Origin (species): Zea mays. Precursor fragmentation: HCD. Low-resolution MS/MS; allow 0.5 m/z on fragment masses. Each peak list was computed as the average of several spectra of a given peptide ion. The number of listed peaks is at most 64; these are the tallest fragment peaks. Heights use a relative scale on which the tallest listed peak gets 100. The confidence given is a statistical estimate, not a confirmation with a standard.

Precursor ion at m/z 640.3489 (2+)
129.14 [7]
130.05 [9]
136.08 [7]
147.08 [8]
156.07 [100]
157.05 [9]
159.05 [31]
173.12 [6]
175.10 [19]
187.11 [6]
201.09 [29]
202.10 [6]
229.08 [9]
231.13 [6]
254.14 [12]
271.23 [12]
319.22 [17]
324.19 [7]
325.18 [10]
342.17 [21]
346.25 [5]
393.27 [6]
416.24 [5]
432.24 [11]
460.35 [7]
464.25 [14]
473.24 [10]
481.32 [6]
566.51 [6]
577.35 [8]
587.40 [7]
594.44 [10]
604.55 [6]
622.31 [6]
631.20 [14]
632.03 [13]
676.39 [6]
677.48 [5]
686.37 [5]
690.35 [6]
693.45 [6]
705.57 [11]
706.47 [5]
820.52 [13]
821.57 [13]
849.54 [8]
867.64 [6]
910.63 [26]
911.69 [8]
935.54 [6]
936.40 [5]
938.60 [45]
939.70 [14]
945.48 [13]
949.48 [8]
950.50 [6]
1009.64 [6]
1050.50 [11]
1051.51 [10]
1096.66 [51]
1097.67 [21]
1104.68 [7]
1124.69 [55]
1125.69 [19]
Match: NRPLIVSSAWH
ID confidence: 0.99
Mods: none; Molecular formula: C58H90N18O15; Monoisotopic mass: 1278.6833 Da; Bonds covered: 7 of 10
Peaks accounted for: y1+ 156.07 | imm W 159.05 | b2-NH3+ 254.14 | b2+ 271.23 | y2-H2O+ 324.19 | y2-NH3+ 325.18 | y2+ 342.17 | b4-NH3+ 464.25 | b4+ 481.32 | a5+ 566.51 | b5-NH3+ 577.35 | y5+ 587.40 | b5+ 594.44 | prec-H2O++ 631.20 | b6-NH3+ 676.39 | y6+ 686.37 | b6+ 693.45 | b8-H2O+ 849.54 | b8+ 867.64 | a9+ 910.63 | b9+ 938.60 | b9+ isotope 939.70 | y9+ 1009.64 | a10+ 1096.66 | b10+ 1124.69 | b10+ isotope 1125.69